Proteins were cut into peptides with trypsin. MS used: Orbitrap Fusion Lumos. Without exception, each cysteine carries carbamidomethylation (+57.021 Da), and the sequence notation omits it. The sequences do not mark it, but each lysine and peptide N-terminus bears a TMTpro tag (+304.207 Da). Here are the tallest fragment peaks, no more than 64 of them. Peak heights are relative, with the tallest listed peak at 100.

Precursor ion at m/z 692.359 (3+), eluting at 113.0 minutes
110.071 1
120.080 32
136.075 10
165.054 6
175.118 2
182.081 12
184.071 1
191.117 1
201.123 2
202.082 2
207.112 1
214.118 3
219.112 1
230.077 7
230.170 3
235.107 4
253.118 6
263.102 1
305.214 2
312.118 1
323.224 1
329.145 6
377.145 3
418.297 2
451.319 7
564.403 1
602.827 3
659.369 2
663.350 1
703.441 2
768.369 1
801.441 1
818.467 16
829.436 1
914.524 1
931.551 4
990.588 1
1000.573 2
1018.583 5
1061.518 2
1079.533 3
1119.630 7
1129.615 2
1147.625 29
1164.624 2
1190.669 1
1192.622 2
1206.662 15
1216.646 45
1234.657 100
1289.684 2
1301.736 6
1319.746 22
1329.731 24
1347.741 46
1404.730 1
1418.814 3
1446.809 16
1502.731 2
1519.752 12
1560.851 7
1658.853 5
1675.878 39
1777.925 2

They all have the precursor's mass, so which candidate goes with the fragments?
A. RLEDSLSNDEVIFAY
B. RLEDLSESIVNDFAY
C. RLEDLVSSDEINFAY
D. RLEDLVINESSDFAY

RLEDLSESIVNDFAY, candidate B. Matched b and y ion counts: 6 for A, 12 for B, 6 for C and 7 for D.

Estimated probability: 0.99
Peaks accounted for: 120.080 (imm F); 136.075 (imm Y); 182.081 (y1); 191.117 (int(FA-CO)); 201.123 (int(LS)); 202.082 (int(ND-CO)); 214.118 (int(VN)); 219.112 (int(FA)); 230.077 (int(ND)); 235.107 (y2-H2O); 253.118 (y2); 263.102 (int(DF)); 305.214 (tag ion); 329.145 (int(VND)); 377.145 (int(NDF)); 703.441 (b3); 801.441 (b4-NH3); 818.467 (b4); 829.436 (b12-H2O++); 914.524 (b5-NH3); 931.551 (b5); 990.588 (a6); 1000.573 (b6-H2O); 1018.583 (b6); 1119.630 (a7); 1129.615 (b7-H2O); 1147.625 (b7); 1206.662 (a8); 1216.646 (b8-H2O); 1234.657 (b8); 1319.746 (a9); 1329.731 (b9-H2O); 1347.741 (b9); 1418.814 (a10); 1446.809 (b10); 1560.851 (b11); 1658.853 (b12-NH3); 1675.878 (b12)